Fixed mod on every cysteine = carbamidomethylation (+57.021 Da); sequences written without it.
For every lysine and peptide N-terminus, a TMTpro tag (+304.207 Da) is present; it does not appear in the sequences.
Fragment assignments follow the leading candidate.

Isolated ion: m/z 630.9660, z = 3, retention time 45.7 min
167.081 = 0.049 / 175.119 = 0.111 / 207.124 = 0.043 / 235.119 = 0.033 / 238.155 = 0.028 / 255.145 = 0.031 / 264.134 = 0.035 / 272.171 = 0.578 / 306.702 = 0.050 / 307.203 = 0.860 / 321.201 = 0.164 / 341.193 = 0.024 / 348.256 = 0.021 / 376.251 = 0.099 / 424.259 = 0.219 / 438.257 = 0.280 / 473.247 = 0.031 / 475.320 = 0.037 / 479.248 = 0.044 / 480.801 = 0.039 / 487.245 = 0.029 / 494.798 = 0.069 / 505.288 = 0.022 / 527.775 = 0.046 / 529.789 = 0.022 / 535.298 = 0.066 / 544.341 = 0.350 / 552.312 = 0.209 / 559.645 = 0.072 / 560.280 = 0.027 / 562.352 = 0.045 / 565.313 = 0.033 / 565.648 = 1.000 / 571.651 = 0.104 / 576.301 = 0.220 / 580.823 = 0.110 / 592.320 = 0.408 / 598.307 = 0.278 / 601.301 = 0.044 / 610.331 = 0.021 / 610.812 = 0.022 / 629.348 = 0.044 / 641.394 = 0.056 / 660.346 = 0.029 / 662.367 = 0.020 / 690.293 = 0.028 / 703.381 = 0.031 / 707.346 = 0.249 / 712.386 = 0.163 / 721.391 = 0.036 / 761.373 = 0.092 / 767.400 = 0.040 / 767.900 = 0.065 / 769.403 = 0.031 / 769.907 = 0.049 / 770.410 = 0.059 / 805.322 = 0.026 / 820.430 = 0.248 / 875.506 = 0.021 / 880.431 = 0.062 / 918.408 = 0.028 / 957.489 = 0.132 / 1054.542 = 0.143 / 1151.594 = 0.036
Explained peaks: 272.171 = y2+, 592.320 = y6-H3PO4+, 544.341 = b3-H3PO4+, 438.257 = b6-H3PO4++, 598.307 = p-H3PO4+++, 707.346 = y7-H3PO4+, 820.430 = y8-H3PO4+, 576.301 = y11-H3PO4++, 552.312 = b8-H3PO4++, 1054.542 = y10-H3PO4+, 957.489 = y9-H3PO4+, 175.119 = y1+, 580.823 = b9-H3PO4++, 376.251 = b1+, 761.373 = b12-H3PO4++, 494.798 = b7-H3PO4++, 535.298 = y5-H3PO4+, 641.394 = b4-H3PO4+, 527.775 = y10-H3PO4++, 629.348 = b10-H3PO4++, 601.301 = b8++, 479.248 = y9-H3PO4++, 207.124 = PH-CO internal, 475.320 = b2+, 1151.594 = y11-H3PO4+, 235.119 = PH internal, 255.145 = y2-NH3+, 487.245 = b6++, 690.293 = y6+, 918.408 = y8+, 560.280 = PPHLD internal, 805.322 = y7+, 341.193 = y3-H3PO4+, 348.256 = a1+, 875.506 = b6-H3PO4+
Likeliest peptide: AVS(ph)PPHLDGPPS(ph)PR
How sure: confident, 99%
Runners-up: n/a
Formula: C71[13C]7H126N20[15N]2O28P2
Cleavages seen: 7 of 13
Source protein: Protein PML (PML, P29590)
Protein positions: 516-529
Protein's organism: Homo sapiens
Measured neutral mass: 1889.876 Da
Order not shown by the fragments: S3-H6, G9-S12

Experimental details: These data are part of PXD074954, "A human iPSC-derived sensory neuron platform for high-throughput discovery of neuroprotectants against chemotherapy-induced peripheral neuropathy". The sample comes from Homo sapiens. Recorded for this sample: run type: fraction series; extract: Fe-NTA phosphopeptide enrichment; fraction: 9. Proteolysis was carried out with trypsin. How were the spectra acquired? On Orbitrap Ascend, using HCD.